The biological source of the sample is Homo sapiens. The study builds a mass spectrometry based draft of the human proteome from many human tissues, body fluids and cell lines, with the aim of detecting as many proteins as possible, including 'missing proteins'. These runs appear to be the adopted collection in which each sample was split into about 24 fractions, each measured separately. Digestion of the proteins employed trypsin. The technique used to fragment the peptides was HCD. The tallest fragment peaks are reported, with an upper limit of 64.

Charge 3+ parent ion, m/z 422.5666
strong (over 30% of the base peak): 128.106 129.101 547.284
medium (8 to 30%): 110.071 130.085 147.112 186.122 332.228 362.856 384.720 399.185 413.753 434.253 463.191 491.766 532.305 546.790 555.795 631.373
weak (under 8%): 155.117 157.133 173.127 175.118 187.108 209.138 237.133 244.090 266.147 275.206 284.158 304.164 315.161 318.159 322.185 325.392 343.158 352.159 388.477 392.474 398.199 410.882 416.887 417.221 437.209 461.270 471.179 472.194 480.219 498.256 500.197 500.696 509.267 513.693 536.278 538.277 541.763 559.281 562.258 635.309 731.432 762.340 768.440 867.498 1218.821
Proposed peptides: {"(ac)-LQDVHVAEGKK": 0.99}
Modifications: acetylation on the N-terminus
Monoisotopic mass: 1264.6776 Da
Share of listed intensity explained: 78%
Cleavages seen: 10 of 10
Protein: Myosin light chain kinase, smooth muscle (MYLK, Q15746)
Order not fixed by the main ion series: none
Explained peaks: 110.071 (Imm-H) | 128.106 (a(1)) | 129.101 (y(1)-H2O) | 130.085 (y(1)-NH3) | 147.112 (y(1)) | 186.122 (GK internal) | 209.138 (VH-CO internal) | 237.133 (VH internal) | 244.090 (QD internal) | 266.147 (b(2)-H2O) | 275.206 (y(2)) | 284.158 (b(2)) | 318.159 (b(5)²⁺) | 332.228 (y(3)) | 343.158 (QDV internal) | 352.159 (DVH internal) | 384.720 (y(7)²⁺) | 399.185 (b(3)) | 416.887 (precursor-NH3³⁺) | 417.221 (precursor-NH3³⁺ iso1) | 434.253 (y(8)²⁺) | 437.209 (HVAE internal) | 461.270 (y(4)) | 480.219 (QDVH internal) | 491.766 (y(9)²⁺) | 498.256 (b(4)) | 532.305 (y(5)) | 546.790 (y(10)-H2O²⁺) | 547.284 (y(10)-NH3²⁺) | 555.795 (y(10)²⁺) | 631.373 (y(6)) | 635.309 (b(5)) | 867.498 (y(8))